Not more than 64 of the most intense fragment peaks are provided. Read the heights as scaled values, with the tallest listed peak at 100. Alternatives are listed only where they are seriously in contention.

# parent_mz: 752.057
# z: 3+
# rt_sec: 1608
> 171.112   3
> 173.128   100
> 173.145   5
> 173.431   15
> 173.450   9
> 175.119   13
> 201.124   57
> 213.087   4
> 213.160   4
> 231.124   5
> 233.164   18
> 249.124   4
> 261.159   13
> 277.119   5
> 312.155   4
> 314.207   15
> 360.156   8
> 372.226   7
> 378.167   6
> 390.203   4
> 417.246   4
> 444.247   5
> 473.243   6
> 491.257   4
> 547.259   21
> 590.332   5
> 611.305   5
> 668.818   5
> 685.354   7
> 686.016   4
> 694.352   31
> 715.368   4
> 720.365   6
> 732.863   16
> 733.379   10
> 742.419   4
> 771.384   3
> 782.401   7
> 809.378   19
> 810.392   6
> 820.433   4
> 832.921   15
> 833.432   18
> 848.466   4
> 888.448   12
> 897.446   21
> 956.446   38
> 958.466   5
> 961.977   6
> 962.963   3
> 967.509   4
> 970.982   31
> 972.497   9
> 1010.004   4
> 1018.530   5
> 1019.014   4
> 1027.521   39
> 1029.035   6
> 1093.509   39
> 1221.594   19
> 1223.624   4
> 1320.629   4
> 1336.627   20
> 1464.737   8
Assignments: 175.119 -> y1, 417.246 -> y3, 694.352 -> y5, 809.378 -> y6, 956.446 -> y7, 1093.509 -> y8, 547.259 -> y8^2, 1221.594 -> y9, 611.305 -> y9^2, 1336.627 -> y10, 668.818 -> y10^2, 1464.737 -> y11, 732.863 -> y11^2, 782.401 -> y12^2, 832.921 -> y13^2, 897.446 -> y14^2, 970.982 -> y15^2, 1027.521 -> y16^2, 685.354 -> y16^3, 201.124 -> b2, 314.207 -> b3, 888.448 -> y14-18^2, 961.977 -> y15-18^2, 1019.014 -> y16-17^2, 173.128 -> a2, 213.160 -> int. VL, 233.164 -> int. LF-28, 249.124 -> int. FE-28, 261.159 -> int. LF, 277.119 -> int. FE, 360.156 -> int. FET-18, 372.226 -> int. KDK, 378.167 -> int. FET, 390.203 -> int. LFE, 444.247 -> int. TVKD
Call: TVLFETVKDKHFDNYIER, 0.99
Modified residues: none
Theoretical neutral mass: 2253.1430 Da
Backbone bonds with an ion: 14 of 17
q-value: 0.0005
Taxon: Clostridioides difficile
Precursor neutral mass: 2253.149 Da

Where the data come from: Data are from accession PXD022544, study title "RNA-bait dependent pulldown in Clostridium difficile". Sampled organism(s): Clostridioides difficile 630. Experimental condition: strain: 630; material: cell lysate; extract: RNA-bait pull-down eluate (streptavidin beads). The protease used was trypsin. The spectra come from Orbitrap Fusion, and fragmentation was by HCD.